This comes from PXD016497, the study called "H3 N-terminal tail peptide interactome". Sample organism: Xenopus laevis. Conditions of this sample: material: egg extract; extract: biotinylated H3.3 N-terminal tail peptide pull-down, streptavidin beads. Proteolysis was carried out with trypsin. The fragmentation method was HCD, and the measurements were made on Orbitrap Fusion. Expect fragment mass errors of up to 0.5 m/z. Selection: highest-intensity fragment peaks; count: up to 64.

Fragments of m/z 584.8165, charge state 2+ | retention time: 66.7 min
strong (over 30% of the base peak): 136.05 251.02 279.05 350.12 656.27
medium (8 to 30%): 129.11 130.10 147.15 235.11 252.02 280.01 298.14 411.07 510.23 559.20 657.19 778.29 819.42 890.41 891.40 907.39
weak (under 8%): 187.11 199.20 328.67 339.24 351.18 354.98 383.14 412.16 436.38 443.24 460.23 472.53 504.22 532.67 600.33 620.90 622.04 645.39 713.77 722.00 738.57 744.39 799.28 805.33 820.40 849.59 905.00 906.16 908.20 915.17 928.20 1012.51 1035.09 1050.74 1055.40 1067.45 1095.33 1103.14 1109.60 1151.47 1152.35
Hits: {"DYAYPSLLVK": 0.99}
Modified residues: none | Elemental formula: C56H85N11O16 | Precursor mass error: +0.7 ppm | Intensity explained: 59% | Cleavages seen: 6 of 9 | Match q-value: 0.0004 | Observed mass: 1167.618 Da | Order not shown by the fragments: D1-Y2, L7-V9
Labelled peaks: 251.02 = a2, 279.05 = b2, 656.27 = y6, 136.05 = immonium Y, 350.12 = b3, 890.41 = y8, 657.19 = y6 isotope, 819.42 = y7, 891.40 = y8 isotope, 147.15 = y1, 129.11 = y1-H2O, 559.20 = y5, 472.53 = y4, 820.40 = y7 isotope, 351.18 = b3 isotope, 328.67 = y6 2+